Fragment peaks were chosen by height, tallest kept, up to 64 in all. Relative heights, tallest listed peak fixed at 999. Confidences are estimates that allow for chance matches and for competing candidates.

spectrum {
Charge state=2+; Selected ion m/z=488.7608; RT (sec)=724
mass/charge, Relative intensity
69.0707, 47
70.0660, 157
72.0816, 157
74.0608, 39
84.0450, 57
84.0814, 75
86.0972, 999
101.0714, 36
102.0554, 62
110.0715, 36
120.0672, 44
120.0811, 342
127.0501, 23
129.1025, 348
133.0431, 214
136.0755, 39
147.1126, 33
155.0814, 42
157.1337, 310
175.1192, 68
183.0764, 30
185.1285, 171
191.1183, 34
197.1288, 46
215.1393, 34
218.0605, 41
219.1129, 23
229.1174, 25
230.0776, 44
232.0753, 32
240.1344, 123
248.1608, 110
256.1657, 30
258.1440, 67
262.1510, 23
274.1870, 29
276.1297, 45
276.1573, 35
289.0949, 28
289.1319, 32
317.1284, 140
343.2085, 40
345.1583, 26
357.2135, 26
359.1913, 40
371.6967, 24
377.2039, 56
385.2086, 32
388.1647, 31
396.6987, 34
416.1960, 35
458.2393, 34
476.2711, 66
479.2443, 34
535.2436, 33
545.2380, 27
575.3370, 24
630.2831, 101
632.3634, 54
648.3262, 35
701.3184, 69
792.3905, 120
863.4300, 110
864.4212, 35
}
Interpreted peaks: y(1) at 120.07; y(2) at 248.16; y(3) at 377.20; y(4) at 476.27; y(5) at 575.34; y(6) at 632.36; y(7) at 792.39; y(7)^2 at 396.70; y(8) at 863.43; b(2) at 185.13; b(3) at 345.16; y(1)-H2O at 102.06; y(3)-H2O at 359.19; a(2) at 157.13; int(C(+57.02)G) at 218.06; int(VE) at 229.12; int(AC(+57.02)) at 232.08; int(EK-H2O) at 240.13; int(GVV) at 256.17; int(EK) at 258.14; int(AC(+57.02)G) at 289.09; int(C(+57.02)GV) at 317.13; int(VEK) at 357.21; int(GVVE) at 385.21; int(AC(+57.02)GV) at 388.16; int(C(+57.02)GVV) at 416.20; Imm-V at 72.08; Imm-T at 74.06; Imm-E-H2O at 84.05; Imm-K-NH3 at 84.08; Imm-L/I at 86.10; Imm-C(cam) at 133.04
Best candidate: IAC(+57.02)GVVEKT
Conf.: near certain
Alternative assignments: n/a
PTMs: carbamidomethylation on C3
Formula: C41H73N11O14S
Mass error: +1.2 ppm
Matched intensity: 63%
Bonds covered: 8 of 8
Protein match: Superoxide dismutase [Cu-Zn] (sodC, Q1D024)
Protein positions: 184-192
Observed mass: 975.507 Da

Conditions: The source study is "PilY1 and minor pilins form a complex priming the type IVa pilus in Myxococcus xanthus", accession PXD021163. Material from Myxococcus xanthus DK 1622 was analysed. Digest: trypsin. MS used: Q Exactive.